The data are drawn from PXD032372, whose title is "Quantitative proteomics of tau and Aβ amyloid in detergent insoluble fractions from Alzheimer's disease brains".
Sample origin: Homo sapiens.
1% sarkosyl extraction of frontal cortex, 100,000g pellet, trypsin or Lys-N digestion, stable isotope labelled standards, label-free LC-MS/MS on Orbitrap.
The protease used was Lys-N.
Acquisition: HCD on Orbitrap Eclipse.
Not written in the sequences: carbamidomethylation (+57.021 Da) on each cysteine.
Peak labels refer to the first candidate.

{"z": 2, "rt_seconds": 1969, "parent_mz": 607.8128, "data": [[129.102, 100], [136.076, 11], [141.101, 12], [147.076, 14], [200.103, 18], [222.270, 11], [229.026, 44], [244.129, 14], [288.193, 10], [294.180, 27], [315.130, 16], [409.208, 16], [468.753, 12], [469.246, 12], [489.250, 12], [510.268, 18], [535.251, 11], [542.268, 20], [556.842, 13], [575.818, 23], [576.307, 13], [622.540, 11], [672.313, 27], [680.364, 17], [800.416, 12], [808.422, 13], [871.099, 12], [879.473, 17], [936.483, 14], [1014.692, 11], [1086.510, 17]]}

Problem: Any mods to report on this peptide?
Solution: Yes, the peptide is modified: oxidation on M10.

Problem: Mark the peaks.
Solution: 535.251: y(5), 672.313: y(6) +H, 1086.510: y(10), 244.129: b(2) +KD, 680.364: b(6), 808.422: b(7) +Q, 879.473: b(8) +A, 936.483: b(9) +G, 468.753: b(9)²⁺, 542.268: b(10)²⁺ +M(ox)

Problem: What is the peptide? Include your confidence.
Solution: KDSIVHQAGM(ox)L
Assignment confidence: confident

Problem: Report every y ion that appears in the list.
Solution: y5, y6 and y10.

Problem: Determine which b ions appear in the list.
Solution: b2, b6, b7, b8, b9 and b10.

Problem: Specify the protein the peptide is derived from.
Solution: Actin-related protein 2/3 complex subunit 2 (ARPC2, O15144), residues 106 to 116.

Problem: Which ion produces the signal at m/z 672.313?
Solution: At m/z 672.313: y(6), corresponding to the last 6 residues (HQAGML), charge 1+.